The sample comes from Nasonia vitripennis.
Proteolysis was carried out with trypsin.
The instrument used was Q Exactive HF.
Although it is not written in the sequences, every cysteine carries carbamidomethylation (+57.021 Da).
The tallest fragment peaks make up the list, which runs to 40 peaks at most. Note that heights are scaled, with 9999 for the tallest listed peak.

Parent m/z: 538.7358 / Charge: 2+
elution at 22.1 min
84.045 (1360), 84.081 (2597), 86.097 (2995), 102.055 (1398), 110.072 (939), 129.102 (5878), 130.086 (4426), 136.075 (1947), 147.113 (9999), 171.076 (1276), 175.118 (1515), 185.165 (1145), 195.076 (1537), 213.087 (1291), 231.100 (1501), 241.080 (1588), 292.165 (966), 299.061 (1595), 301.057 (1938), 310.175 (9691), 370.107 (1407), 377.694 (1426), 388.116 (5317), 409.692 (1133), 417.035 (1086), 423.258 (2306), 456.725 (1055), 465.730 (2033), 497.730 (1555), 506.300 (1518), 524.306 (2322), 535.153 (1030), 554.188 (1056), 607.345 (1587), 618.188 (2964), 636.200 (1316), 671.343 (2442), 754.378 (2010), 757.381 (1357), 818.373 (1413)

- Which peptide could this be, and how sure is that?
  EEM[+15.9949]M[+15.9949]TLYK
How sure: high, 99%

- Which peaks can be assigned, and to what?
  imm E-H2O	84.05
imm K-NH3	84.08
imm L/I	86.10
a1	102.06
y1-H2O	129.10
y1-NH3	130.09
imm Y	136.08
y1	147.11
a2	231.10
b2-H2O	241.08
y2-H2O	292.17
y2	310.18
y6-CH4SO(2+)	377.69
b3-H2O	388.12
y6(2+)	409.69
y3	423.26
y4-H2O	506.30
y4	524.31
b4-H2O	535.15
y5-CH4SO	607.35
b5-H2O	636.20
y5	671.34
y6-CH4SO	754.38
y6	818.37